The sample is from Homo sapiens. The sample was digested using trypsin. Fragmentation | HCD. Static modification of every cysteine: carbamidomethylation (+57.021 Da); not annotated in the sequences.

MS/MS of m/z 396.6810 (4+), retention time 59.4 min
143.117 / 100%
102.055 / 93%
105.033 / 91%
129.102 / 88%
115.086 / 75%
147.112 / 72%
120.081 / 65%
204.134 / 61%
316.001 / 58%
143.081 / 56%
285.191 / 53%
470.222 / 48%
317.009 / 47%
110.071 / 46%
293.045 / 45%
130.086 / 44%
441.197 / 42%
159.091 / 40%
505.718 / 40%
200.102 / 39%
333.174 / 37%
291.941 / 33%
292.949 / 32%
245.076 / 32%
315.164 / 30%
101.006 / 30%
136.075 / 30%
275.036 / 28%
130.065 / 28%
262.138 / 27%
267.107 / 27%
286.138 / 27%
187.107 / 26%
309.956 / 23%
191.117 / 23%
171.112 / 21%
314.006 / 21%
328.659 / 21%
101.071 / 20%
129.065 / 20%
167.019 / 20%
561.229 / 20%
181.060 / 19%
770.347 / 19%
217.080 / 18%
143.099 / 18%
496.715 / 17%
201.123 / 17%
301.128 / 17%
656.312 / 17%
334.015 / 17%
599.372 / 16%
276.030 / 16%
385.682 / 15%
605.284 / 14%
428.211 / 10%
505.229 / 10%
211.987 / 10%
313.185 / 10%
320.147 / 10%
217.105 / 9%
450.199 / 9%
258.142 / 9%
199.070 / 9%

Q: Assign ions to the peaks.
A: [(101.071, "Imm-Q"), (102.055, "Imm-E"), (110.071, "Imm-H"), (115.086, "a2"), (129.102, "y1-H2O"), (130.086, "y1-NH3"), (143.081, "b2"), (147.112, "y1"), (159.091, "Imm-W"), (187.107, "y2-NH3"), (200.102, "b3"), (204.134, "y2"), (285.191, "a4"), (286.138, "GID internal"), (313.185, "b4"), (315.164, "y3-H2O"), (320.147, "y5-NH3++"), (328.659, "y5++"), (333.174, "y3"), (385.682, "y6++"), (428.211, "b5"), (441.197, "y7-H2O++"), (450.199, "y7++"), (505.229, "y8-H2O++"), (505.718, "y8-NH3++"), (656.312, "y5"), (770.347, "y6")]

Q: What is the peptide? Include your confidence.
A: AAGIDEQENWHEGK
Match confidence: 0.99